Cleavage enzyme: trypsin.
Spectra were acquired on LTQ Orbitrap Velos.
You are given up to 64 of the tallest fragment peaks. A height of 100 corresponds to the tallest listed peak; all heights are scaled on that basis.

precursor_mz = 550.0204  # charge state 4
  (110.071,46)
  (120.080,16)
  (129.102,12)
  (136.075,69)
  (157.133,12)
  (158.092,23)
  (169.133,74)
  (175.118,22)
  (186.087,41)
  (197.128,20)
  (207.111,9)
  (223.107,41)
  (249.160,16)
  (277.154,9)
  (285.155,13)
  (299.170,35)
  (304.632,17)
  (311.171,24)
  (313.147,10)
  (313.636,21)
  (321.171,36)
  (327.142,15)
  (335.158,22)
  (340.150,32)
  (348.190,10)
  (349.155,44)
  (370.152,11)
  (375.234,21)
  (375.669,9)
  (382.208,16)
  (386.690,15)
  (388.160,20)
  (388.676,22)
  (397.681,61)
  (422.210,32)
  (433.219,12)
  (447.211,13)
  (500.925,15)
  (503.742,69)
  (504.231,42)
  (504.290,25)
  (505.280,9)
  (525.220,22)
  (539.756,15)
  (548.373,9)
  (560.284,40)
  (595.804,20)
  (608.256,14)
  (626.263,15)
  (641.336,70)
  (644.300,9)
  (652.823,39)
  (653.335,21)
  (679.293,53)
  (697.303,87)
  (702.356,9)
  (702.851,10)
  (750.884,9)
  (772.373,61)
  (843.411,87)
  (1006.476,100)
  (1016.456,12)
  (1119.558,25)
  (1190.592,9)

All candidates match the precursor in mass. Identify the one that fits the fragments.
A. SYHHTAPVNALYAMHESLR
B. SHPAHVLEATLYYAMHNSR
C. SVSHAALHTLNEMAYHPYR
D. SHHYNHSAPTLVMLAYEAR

SYHHTAPVNALYAMHESLR, listed as A.

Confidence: near certain, 99%
Peak assignments:
1006.476	y8
843.411	y7
697.303	b6
169.133	int. PV-CO
641.336	y5
136.075	Y immonium
503.742	y8(2+)
397.681	b7(2+)
772.373	y6
679.293	b6-H2O
110.071	H immonium
349.155	b6(2+)
504.231	b9(2+)
223.107	a2
186.087	int. NA
560.284	y9(2+)
652.823	y11(2+)
321.171	y5(2+)
299.170	int. NAL
422.210	y7(2+)
340.150	b6-H2O(2+)
1119.558	y9
311.171	int. PVN
158.092	y1-NH3
525.220	b4
388.676	b7-H2O(2+)
175.118	y1
313.636	b5(2+)
375.234	y3
388.160	b3
197.128	int. PV
595.804	y10(2+)
304.632	b5-H2O(2+)
382.208	int. APVN
249.160	int. LY-CO
500.925	y13(3+)
626.263	b5
386.690	y6(2+)
539.756	b10(2+)
608.256	b5-H2O
285.155	int. VNA
447.211	b8(2+)
370.152	b3-H2O
348.190	int. ALY
702.356	y12(2+)
750.884	y13(2+)
1190.592	y10
277.154	int. LY